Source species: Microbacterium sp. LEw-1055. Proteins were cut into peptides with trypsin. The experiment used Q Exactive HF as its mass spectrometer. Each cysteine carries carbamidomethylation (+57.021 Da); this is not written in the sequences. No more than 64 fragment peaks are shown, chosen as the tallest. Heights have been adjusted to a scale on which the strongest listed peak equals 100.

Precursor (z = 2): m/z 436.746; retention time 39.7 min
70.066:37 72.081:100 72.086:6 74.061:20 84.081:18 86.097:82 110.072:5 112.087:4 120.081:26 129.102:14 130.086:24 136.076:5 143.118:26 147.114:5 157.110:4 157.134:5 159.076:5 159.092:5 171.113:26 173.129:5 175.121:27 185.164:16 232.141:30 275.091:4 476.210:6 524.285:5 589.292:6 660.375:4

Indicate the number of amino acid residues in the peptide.
8 residues in total.

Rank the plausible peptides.
VALLEDGR
Chance of being right: 0.98

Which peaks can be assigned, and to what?
72.081 (imm(V)), 86.097 (imm(L/I)), 112.087 (imm(R-NH3)), 143.118 (a2), 157.110 (y1-H2O), 171.113 (b2), 175.121 (y1), 232.141 (y2), 476.210 (y4), 589.292 (y5)

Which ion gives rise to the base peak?
The peak at m/z 72.081 is the ion imm(V), which here means the immonium ion of valine.